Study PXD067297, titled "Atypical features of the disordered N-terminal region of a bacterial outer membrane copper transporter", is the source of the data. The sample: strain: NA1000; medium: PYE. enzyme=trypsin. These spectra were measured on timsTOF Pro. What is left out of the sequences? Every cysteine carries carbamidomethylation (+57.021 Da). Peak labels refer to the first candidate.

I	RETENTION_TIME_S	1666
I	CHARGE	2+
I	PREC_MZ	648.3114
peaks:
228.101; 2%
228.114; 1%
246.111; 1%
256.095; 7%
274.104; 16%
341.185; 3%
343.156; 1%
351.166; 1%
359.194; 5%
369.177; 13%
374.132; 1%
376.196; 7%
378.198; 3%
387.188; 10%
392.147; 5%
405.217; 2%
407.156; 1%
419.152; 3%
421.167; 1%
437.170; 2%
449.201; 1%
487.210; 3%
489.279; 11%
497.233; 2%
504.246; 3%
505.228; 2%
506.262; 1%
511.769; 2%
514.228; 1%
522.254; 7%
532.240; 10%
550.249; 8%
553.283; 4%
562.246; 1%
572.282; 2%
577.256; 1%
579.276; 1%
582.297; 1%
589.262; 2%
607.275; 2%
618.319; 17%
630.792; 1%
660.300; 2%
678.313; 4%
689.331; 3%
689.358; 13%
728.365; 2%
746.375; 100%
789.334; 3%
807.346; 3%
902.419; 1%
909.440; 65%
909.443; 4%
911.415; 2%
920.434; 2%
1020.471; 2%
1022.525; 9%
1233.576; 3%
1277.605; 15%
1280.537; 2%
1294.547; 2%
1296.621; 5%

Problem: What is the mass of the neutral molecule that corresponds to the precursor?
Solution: With 1.00728 as the proton mass, (m/z − 1.00728) × 2 = 1294.608 Da.

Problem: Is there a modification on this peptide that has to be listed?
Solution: Nope.

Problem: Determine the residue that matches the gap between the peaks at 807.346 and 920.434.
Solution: The spacing of 113.088 matches leucine or isoleucine (L/I), whose residue mass is 113.084.

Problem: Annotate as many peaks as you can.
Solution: 376.196 -> y4, 489.279 -> y5, 618.319 -> y6, 689.358 -> y7, 746.375 -> y8, 909.443 -> y9, 1022.525 -> y10, 511.769 -> y10(2+), 274.104 -> b3, 387.188 -> b4, 550.249 -> b5, 607.275 -> b6, 678.313 -> b7, 807.346 -> b8, 920.434 -> b9, 728.365 -> y8-H2O, 553.283 -> y11-H2O(2+), 582.297 -> y12-NH3(2+), 256.095 -> b3-H2O, 369.177 -> b4-H2O, 532.240 -> b5-H2O, 589.262 -> b6-H2O, 660.300 -> b7-H2O, 789.334 -> b8-H2O, 902.419 -> b9-H2O, 246.111 -> a3, 359.194 -> a4, 522.254 -> a5, 579.276 -> a6, 405.217 -> internal-LYGA

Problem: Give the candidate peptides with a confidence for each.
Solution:
* DGTLYGAELGGSR (confidence 99%)

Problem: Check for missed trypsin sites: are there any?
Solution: No, none.

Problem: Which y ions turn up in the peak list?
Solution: y4, y5, y6, y7, y8, y9 and y10.

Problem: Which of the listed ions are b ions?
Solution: b3, b4, b5, b6, b7, b8 and b9.